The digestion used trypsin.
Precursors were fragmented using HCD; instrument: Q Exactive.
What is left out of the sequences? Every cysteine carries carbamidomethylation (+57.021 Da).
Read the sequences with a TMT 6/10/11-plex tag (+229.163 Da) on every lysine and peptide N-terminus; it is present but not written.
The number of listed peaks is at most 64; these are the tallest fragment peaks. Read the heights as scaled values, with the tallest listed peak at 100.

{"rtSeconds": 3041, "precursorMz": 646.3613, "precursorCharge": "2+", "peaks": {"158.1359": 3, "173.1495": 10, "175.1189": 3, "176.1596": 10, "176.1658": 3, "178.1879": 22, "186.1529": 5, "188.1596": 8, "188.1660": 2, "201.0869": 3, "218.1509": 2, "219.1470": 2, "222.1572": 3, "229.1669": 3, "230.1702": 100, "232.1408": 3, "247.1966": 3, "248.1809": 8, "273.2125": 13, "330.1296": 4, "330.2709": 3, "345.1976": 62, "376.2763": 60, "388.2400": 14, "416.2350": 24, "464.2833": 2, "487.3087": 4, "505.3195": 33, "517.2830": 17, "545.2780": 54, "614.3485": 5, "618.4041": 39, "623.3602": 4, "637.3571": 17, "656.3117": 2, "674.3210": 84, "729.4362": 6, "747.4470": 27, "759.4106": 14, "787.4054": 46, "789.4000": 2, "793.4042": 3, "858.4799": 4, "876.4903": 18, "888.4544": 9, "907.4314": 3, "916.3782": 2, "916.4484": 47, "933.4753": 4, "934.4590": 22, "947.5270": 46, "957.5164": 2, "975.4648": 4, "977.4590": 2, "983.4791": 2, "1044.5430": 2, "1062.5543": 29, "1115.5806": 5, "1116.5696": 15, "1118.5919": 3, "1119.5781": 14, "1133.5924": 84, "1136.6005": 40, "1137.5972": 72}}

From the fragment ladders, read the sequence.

Given a precursor m/z of 646.3613 and a charge of 2+, the neutral mass equals 1290.708 Da.

In the y series, reading runs from the C-terminus and begins at water plus a proton (19.018):
y1 376.2763: +357.2585 = K(+229.16)
y2 505.3195: +129.0432 = E
y3 618.4041: +113.0846 = L/I
y4 747.4470: +129.0429 = E
y5 876.4903: +129.0433 = E
y6 947.5270: +71.0367 = A
From the final y ion to the whole peptide (MH+): 344.19 = D with the terminal +229.16

b ladder, starting at 1.007 for a proton, read from the N-terminus:
b1 345.1976: +344.1903 = D with the terminal +229.16
b2 416.2350: +71.0374 = A
b3 545.2780: +129.0430 = E
b4 674.3210: +129.0430 = E
b5 787.4054: +113.0844 = L/I
b6 916.4484: +129.0430 = E
MH+ minus water minus the last b ion: 357.26 = K(+229.16)

Matched to DAEELEK, 1290.707 Da calc. The mass differences alone cannot distinguish L from I.

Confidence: 99%
Annotated peaks: 201.09 = AE internal; 230.17 = cleaved tag; 330.13 = AEE internal; 345.20 = b1; 376.28 = y1; 388.24 = a2; 416.24 = b2; 487.31 = y2-H2O; 505.32 = y2; 517.28 = a3; 545.28 = b3; 618.40 = y3; 637.36 = p-H2O^2; 656.31 = b4-H2O; 674.32 = b4; 729.44 = y4-H2O; 747.45 = y4; 759.41 = a5; 787.41 = b5; 858.48 = y5-H2O; 876.49 = y5; 888.45 = a6; 916.45 = b6; 947.53 = y6